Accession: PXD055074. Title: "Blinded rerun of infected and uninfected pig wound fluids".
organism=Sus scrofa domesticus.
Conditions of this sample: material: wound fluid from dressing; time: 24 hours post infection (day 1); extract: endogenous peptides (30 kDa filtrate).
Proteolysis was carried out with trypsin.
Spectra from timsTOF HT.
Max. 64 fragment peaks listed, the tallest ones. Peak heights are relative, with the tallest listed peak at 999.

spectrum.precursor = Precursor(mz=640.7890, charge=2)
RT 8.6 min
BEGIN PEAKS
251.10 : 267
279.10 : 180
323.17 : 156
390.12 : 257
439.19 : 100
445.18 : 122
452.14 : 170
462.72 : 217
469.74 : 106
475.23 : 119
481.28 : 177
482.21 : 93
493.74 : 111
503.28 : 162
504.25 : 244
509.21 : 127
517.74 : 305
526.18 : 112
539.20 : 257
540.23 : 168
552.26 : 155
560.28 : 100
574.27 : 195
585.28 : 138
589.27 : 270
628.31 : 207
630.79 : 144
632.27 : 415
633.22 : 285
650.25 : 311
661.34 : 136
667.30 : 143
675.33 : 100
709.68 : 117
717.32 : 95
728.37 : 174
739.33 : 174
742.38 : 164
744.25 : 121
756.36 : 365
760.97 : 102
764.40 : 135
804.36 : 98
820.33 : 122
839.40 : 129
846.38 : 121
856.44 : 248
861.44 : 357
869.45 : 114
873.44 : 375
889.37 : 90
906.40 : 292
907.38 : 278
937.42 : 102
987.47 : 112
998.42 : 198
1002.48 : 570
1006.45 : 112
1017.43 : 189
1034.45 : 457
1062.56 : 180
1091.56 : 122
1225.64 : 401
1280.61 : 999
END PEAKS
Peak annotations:
503.28,y4
873.44,y7
1002.48,y8
279.10,b2
650.25,b5
906.40,b7
1034.45,b8
517.74,b8++
574.27,b9++
742.38,y6-NH3
390.12,b3-H2O
633.22,b5-NH3
889.37,b7-NH3
445.18,b7-NH3++
1017.43,b8-NH3
509.21,b8-NH3++
251.10,a2
1006.45,a8
632.27,parent-NH3++
ID: DYENQQKQLD
Certainty: near certain
Mods: none
Error: -3.6 ppm
Explained intensity: 37%
Cleavages seen: 7 of 9
Measured neutral mass: 1279.563 Da
Peptide ends: one end was not made by the enzyme